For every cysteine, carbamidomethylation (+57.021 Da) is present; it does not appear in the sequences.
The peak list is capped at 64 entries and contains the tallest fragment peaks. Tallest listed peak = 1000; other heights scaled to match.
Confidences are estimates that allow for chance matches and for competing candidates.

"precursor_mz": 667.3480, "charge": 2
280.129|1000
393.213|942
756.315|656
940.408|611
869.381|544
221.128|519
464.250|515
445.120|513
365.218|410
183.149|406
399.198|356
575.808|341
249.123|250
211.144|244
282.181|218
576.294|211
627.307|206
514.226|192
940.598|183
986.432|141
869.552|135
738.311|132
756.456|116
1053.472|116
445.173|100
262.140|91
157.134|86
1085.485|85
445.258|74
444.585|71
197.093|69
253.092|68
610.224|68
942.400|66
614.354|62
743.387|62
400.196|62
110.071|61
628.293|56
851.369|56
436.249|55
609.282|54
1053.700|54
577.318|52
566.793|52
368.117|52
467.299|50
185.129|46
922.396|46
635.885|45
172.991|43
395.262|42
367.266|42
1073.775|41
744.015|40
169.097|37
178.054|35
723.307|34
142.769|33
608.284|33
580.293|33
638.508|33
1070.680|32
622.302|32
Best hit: TFVDQEFAQIK[Label:13C(6)15N(2)], medium
Labelled peaks:
a2+ 221.128
b2+ 249.123
y7++ 436.249
y4+ 467.299
y5+ 614.354

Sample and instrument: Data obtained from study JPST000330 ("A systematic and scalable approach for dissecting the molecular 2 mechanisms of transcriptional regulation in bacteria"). Source organism: Escherichia coli. Enzymatic digestion was performed using trypsin. MS2 spectra: HCD, acquired on LTQ Orbitrap Elite.